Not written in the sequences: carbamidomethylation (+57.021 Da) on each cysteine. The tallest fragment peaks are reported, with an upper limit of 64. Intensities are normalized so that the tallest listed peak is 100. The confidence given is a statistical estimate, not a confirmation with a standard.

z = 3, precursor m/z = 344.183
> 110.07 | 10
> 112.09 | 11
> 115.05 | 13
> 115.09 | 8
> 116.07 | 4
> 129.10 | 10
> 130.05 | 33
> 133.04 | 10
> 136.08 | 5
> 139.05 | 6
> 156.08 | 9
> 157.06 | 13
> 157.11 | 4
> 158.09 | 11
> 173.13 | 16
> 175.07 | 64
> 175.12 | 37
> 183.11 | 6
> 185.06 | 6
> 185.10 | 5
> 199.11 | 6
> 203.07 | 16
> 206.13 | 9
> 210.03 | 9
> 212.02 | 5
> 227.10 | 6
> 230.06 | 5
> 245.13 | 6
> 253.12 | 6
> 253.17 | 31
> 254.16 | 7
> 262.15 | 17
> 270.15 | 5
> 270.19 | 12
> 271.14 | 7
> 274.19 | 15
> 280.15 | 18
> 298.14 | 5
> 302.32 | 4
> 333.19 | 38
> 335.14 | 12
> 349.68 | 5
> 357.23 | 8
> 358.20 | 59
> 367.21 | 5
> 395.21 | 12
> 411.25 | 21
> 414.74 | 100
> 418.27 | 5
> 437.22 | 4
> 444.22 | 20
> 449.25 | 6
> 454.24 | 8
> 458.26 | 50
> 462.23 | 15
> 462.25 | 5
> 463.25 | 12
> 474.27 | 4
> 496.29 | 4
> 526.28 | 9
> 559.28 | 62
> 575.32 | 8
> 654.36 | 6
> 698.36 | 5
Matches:
* DSLRPEASR (99%)
Chemical formula: C41H71N15O16 | Calculated monoisotopic mass: 1029.5203 Da | Matched intensity: 64% | Bond coverage: 8 of 8 | Protein: Thimet oligopeptidase (THOP1, Q1JPJ8) | Observed mass: 1029.527 Da | Residues whose order the peaks leave open: none
Labelled peaks:
112.09	immonium R-NH3
157.11	y1-H2O
158.09	y1-NH3
175.07	a2
175.12	y1
185.06	b2-H2O
199.11	internal PE-CO
203.07	b2
227.10	internal PE
245.13	y2-NH3
254.16	internal RP
262.15	y2
270.19	internal LR
271.14	y5-H2O++
280.15	y5++
298.14	b3-H2O
333.19	y3
349.68	y6-NH3++
357.23	internal SLR
358.20	y6++
414.74	y7++
444.22	y4-H2O
449.25	y8-H2O++
454.24	b4-H2O
458.26	y8++
462.23	y4
496.29	internal LRPE
559.28	y5

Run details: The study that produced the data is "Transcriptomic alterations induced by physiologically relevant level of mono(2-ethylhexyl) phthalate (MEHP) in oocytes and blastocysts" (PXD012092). Sample: Bos taurus. The sample: material: in vitro matured oocytes (pool of 200). Digested with trypsin. The instrument was Q Exactive.